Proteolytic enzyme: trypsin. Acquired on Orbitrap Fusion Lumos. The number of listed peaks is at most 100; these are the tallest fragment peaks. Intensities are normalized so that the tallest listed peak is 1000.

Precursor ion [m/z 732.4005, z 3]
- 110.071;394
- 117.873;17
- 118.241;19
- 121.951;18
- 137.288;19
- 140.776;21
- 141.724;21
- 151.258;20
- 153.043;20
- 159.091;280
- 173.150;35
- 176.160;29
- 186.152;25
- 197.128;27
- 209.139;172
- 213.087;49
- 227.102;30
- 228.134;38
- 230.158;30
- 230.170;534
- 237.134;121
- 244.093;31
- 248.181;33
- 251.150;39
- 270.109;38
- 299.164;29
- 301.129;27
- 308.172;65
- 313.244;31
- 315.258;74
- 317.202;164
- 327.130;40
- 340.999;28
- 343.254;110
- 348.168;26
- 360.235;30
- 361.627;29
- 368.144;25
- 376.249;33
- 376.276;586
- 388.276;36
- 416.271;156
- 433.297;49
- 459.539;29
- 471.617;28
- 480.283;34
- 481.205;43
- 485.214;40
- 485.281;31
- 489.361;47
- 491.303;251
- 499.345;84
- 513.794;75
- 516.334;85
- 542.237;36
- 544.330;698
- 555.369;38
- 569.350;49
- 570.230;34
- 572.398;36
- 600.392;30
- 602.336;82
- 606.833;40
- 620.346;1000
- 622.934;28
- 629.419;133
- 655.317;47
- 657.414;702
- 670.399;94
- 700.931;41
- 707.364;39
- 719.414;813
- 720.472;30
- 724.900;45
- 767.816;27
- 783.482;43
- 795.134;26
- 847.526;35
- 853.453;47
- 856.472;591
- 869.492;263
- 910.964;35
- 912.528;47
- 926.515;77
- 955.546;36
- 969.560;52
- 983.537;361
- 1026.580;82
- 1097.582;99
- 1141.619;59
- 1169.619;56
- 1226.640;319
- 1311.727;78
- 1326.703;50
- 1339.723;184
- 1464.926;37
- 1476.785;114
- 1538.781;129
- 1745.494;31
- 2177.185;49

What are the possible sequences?
* [+229.1629]-SVQLPDGGWGLHVEDK[+229.1629] | near certain

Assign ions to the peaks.
376.276 = y1, 491.303 = y2, 620.346 = y3, 719.414 = y4, 856.472 = y5, 969.560 = y6, 485.281 = y6++, 1026.580 = y7, 513.794 = y7++, 606.833 = y8++, 1326.703 = y10, 1538.781 = y12, 317.202 = b1, 416.271 = b2, 544.330 = b3, 657.414 = b4, 869.492 = b6, 926.515 = b7, 983.537 = b8, 1169.619 = b9, 1226.640 = b10, 1339.723 = b11, 1476.785 = b12, 602.336 = y3-H2O, 388.276 = a2, 516.334 = a3, 629.419 = a4, 955.546 = a8, 1141.619 = a9, 1311.727 = a11, 209.139 = int(HV-CO), 213.087 = int(PD), 228.134 = int(VQ), 237.134 = int(HV), 251.150 = int(LH), 270.109 = int(PDG), 301.129 = int(GGW), 308.172 = int(GLH), 327.130 = int(PDGG), 481.205 = int(HVED), 570.230 = int(PDGGWG), 110.071 = immonium H, 159.091 = immonium W, 230.170 = cleaved tag

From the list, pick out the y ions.
y1, y2, y3, y4, y5, y6, y7, y8, y10 and y12.

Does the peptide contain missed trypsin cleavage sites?
None present.